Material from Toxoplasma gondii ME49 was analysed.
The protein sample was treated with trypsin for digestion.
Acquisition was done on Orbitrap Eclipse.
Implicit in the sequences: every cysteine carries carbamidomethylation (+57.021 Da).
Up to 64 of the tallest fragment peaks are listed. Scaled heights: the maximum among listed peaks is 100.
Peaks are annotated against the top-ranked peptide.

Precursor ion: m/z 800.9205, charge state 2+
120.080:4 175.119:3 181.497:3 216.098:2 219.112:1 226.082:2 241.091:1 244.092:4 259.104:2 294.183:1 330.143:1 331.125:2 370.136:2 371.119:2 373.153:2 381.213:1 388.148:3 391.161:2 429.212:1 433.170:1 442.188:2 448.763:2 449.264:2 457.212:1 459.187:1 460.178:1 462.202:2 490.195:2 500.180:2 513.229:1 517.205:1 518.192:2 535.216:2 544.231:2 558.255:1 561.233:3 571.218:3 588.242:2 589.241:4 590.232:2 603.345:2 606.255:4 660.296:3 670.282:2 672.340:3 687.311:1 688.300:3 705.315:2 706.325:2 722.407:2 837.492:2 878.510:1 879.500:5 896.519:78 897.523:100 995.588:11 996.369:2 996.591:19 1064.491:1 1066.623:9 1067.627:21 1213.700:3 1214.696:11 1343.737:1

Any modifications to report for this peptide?
None.

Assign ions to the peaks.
{"y1 +R": 175.12, "y5": 603.35, "y8 +PPV": 896.52, "y8²⁺": 448.76, "y9 +V": 995.59, "y10 +A": 1066.62, "y11 +F": 1213.70, "b3 +GSN": 259.10, "b4 +E": 388.15, "b5 +F": 535.22, "b6 +A": 606.26, "b7 +V": 705.32, "y8-H2O": 878.51, "y8-NH3": 879.50, "b3-H2O": 241.09, "b4-H2O": 370.14, "b4-NH3": 371.12, "b5-H2O": 517.21, "b5-NH3": 518.19, "b6-H2O": 588.24, "b7-H2O": 687.31, "b7-NH3": 688.30, "internal-VPP": 294.18, "internal-SNE": 331.13, "internal-NEF-H2O": 373.15, "internal-PPVS": 381.21, "internal-NEF": 391.16, "internal-NEFA": 462.20, "imm. F": 120.08}

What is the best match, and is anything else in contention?
GSNEFAVPPVSVLER, 99%